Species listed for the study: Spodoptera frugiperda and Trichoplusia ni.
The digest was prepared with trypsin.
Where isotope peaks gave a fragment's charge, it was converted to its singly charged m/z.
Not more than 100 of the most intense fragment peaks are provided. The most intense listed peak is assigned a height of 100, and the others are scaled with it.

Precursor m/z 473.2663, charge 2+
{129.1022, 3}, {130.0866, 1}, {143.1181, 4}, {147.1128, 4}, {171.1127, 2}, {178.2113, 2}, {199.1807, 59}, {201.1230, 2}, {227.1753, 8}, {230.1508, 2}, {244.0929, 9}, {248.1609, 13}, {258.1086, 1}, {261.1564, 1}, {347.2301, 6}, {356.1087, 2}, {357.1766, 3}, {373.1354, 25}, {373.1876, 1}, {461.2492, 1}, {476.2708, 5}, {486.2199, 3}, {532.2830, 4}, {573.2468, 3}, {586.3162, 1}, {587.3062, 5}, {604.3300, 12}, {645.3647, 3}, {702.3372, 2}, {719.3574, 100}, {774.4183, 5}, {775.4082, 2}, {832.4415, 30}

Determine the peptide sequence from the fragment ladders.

The neutral mass is 944.518 Da for the 2+ precursor at m/z 473.2663.

Series: y; read from: C-terminus; start: water plus a proton (19.018):
y1 147.1128: +128.0950 = K
y2 248.1609: +101.0481 = T
y3 347.2301: +99.0692 = V
y4 476.2708: +129.0407 = E
y5 604.3300: +128.0592 = Q
y6 719.3574: +115.0274 = D
y7 832.4415: +113.0841 = L/I
Whole peptide (MH+) minus the last y ion: 113.08 = L/I

The peptide comes out as LIDQEVTK, calculated mass 944.518 Da. The ladders do not distinguish L from I.

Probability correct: 99%
Fragment annotation:
  147.1128 y_1
  248.1609 y_2
  347.2301 y_3
  476.2708 y_4
  604.3300 y_5
  719.3574 y_6
  832.4415 y_7
  227.1753 b_2
  129.1022 y_1-18
  130.0866 y_1-17
  230.1508 y_2-18
  586.3162 y_5-18
  587.3062 y_5-17
  702.3372 y_6-17
  199.1807 a_2
  201.1230 internal-VT
  244.0929 internal-DQ
  258.1086 internal-QE
  357.1766 internal-IDQ
  373.1354 internal-DQE
  486.2199 internal-IDQE